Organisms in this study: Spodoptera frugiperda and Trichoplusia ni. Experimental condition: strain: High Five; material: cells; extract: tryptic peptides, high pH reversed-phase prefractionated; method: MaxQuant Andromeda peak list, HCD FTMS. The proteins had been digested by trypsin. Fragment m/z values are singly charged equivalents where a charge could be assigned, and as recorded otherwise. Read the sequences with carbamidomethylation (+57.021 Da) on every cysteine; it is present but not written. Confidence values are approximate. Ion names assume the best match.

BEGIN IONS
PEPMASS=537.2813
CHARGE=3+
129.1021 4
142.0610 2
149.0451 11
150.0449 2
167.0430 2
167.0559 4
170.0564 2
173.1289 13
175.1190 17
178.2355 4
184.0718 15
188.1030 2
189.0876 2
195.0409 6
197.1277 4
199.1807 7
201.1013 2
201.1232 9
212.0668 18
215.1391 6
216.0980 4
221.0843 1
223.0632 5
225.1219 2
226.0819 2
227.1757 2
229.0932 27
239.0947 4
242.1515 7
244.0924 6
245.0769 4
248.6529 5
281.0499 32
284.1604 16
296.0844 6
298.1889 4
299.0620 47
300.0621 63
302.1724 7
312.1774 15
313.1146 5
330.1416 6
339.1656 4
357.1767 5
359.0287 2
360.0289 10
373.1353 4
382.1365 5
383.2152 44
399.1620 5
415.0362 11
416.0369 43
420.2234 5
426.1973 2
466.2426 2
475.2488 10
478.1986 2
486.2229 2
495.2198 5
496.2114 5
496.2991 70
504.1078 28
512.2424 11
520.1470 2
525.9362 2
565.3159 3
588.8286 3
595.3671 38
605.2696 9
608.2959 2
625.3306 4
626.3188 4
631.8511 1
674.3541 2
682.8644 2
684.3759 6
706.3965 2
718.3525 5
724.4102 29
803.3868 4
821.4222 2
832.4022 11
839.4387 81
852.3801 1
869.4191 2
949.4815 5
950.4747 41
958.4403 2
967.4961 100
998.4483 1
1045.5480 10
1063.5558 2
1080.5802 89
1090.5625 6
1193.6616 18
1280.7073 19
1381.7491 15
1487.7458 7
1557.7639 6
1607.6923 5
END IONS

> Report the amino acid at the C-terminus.
R (arginine).

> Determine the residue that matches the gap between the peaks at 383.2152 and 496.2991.
A gap of 113.0839 fits leucine or isoleucine (L/I), residue mass 113.0841.

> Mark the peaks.
175.1190 y1 | 312.1774 y2 | 383.2152 y3 | 496.2991 y4 | 248.6529 y4++ | 595.3671 y5 | 298.1889 y5++ | 724.4102 y6 | 839.4387 y7 | 420.2234 y7++ | 967.4961 y8 | 1080.5802 y9 | 1193.6616 y10 | 1280.7073 y11 | 1381.7491 y12 | 229.0932 b2 | 330.1416 b3 | 706.3965 y6-H2O | 821.4222 y7-H2O | 949.4815 y8-H2O | 950.4747 y8-NH3 | 475.2488 y8-H2O++ | 1063.5558 y9-NH3 | 588.8286 y10-NH3++ | 631.8511 y11-H2O++ | 682.8644 y12-NH3++ | 212.0668 b2-NH3 | 313.1146 b3-NH3 | 399.1620 b4-H2O | 512.2424 b5-H2O | 625.3306 b6-H2O | 626.3188 b6-NH3 | 998.4483 b9-NH3 | 201.1013 a2 | 173.1289 int. SI-CO | 188.1030 int. NT-CO | 189.0876 int. TS | 199.1807 int. II-CO | 201.1232 int. SI | 216.0980 int. NT | 227.1757 int. II | 242.1515 int. IQ | 244.0924 int. QD | 245.0769 int. DE | 284.1604 int. TSI-H2O | 302.1724 int. TSI | 357.1767 int. IQD | 373.1353 int. QDE | 486.2229 int. IQDE

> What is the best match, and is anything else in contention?
NNTSIIQDEVLAHR (99%)

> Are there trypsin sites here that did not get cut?
It has none.

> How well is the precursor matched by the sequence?
Computed m/z 537.2813, giving +0.1 ppm error.

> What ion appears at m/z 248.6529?
At m/z 248.6529 the ion is y4++, which denotes the last 4 residues (LAHR), charge 2+.

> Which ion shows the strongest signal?
m/z 967.4961 is y8: the last 8 residues (QDEVLAHR), charge 1+.